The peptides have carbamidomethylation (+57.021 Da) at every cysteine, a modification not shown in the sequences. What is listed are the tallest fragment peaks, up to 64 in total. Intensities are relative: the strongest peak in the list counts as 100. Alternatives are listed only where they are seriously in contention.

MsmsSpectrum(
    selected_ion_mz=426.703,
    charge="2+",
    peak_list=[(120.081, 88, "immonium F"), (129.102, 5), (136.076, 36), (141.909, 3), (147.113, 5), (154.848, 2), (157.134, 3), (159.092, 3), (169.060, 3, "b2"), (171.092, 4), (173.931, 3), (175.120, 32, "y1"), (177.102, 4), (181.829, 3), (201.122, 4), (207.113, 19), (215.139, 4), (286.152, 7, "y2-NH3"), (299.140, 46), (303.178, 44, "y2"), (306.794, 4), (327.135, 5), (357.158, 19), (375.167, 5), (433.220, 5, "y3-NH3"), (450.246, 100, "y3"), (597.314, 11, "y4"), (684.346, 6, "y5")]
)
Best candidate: [Gln->pyro-Glu]-QGSFFQR
Probability correct: 0.99
Runners-up: none
Modifications: cyclisation to pyroglutamate on the N-terminus
Molecular formula: C39H53N11O11
Matched intensity: 63%
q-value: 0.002
Precursor neutral mass: 851.391 Da
Residues whose order the peaks leave open: Q1-G2

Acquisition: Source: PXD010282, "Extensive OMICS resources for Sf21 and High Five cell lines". Organisms in this study: Spodoptera frugiperda and Trichoplusia ni. The sample: strain: High Five; material: cells; extract: tryptic peptides, high pH reversed-phase prefractionated; method: MaxQuant Andromeda peak list, HCD FTMS. The digestion used trypsin. Multiply charged fragments may be listed at their singly charged m/z, since the data were charge-deconvoluted.